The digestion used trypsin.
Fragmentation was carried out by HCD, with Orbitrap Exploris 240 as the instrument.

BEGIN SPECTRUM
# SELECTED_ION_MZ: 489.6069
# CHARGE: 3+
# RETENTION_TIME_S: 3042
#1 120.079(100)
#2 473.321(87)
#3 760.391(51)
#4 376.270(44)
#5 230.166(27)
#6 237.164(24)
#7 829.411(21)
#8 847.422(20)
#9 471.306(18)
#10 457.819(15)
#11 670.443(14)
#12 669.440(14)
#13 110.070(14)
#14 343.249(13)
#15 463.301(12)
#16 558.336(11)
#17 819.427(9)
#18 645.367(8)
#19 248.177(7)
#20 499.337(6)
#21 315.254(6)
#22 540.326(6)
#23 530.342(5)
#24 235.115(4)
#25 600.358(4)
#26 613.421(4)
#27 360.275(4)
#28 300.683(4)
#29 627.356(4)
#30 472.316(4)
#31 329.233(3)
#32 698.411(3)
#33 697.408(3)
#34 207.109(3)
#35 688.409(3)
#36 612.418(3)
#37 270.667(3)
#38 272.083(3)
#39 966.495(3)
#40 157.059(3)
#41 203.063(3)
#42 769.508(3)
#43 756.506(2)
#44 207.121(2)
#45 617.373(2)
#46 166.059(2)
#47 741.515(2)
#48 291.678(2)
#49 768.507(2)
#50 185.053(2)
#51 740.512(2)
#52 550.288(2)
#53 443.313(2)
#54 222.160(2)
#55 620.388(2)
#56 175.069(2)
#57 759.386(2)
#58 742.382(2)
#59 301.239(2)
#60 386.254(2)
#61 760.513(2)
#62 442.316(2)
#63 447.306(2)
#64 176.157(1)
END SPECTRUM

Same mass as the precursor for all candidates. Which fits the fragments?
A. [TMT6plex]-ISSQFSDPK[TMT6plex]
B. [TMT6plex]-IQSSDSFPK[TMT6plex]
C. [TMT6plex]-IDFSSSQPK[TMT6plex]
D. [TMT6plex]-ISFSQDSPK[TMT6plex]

B; [TMT6plex]-IQSSDSFPK[TMT6plex]. b and y ions matched in the spectrum: 5 for A, 10 for B, 5 for C and 4 for D.

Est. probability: 99%
Interpreted peaks: 120.079 immonium F, 473.321 y2, 760.391 b5, 376.270 y1, 230.166 whole tag, 237.164 y2²⁺, 829.411 b6-H2O, 847.422 b6, 471.306 b2, 343.249 b1, 558.336 b3, 819.427 a6, 645.367 b4, 315.254 a1, 540.326 b3-H2O, 530.342 a3, 627.356 b4-H2O, 157.059 SS-H2O internal, 203.063 SD internal, 617.373 a4, 185.053 SD-H2O internal, 443.313 a2, 620.388 y3, 175.069 SS internal, 742.382 b5-H2O